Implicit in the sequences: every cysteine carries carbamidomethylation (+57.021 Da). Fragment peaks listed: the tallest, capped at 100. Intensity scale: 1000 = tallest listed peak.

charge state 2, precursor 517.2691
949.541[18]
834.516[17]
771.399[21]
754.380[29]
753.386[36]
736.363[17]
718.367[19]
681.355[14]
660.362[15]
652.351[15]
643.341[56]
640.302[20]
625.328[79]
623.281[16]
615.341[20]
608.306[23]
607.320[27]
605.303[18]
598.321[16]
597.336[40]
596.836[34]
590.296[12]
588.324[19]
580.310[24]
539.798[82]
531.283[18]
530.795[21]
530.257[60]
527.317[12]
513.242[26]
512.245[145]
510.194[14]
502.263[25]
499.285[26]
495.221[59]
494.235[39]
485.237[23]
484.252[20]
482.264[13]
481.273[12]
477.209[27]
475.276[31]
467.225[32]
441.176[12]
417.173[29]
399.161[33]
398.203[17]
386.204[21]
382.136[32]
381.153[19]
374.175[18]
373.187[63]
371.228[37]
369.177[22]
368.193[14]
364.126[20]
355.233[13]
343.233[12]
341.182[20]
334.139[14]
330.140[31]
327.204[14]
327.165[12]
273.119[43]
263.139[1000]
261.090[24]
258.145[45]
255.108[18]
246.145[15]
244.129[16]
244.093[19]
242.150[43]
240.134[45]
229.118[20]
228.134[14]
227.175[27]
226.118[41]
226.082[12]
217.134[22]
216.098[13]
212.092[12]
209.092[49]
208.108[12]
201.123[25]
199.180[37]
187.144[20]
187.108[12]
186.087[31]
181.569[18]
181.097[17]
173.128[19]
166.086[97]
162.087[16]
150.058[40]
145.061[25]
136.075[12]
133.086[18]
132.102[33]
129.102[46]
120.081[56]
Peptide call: SGQGSLLQPF - 0.99
Chemical formula: C46H72N12O15
Theoretical neutral mass: 1032.5240 Da
Precursor mass error: -0.4 ppm
Matched intensity: 60%
Cleavages seen: 8 of 9
Organism: Homo sapiens
Order not fixed by the main ion series: S1-G2
Fragment assignments: y1 +F 166.09; y2 +P 263.14; b2 +SG 145.06; b3 +Q 273.12; b4 +G 330.14; b5 +S 417.17; b6 +L 530.26; b7 +L 643.34; b8 +Q 771.40; y3-H2O 373.19; y3-NH3 374.18; b3-H2O 255.11; b5-H2O 399.16; b6-H2O 512.25; b7-H2O 625.33; b8-H2O 753.39; b8-NH3 754.38; a6 502.26; internal-SL-CO 173.13; internal-GQ 186.09; internal-LL-CO 199.18; internal-SL 201.12; internal-QP 226.12; internal-LL 227.18; internal-GSL-H2O 240.13; internal-LQ 242.15; internal-GSL 258.15; internal-LLQ 355.23; internal-GSLL 371.23; internal-QGSL 386.20; immonium F 120.08

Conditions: Sample origin: Homo sapiens. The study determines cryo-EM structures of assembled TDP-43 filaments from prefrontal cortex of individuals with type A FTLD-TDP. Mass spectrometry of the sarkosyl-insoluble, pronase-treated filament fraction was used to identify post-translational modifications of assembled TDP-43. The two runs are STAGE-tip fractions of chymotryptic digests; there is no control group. Peptides were produced with chymotrypsin as the protease. Instrument and fragmentation method: Orbitrap Eclipse, HCD.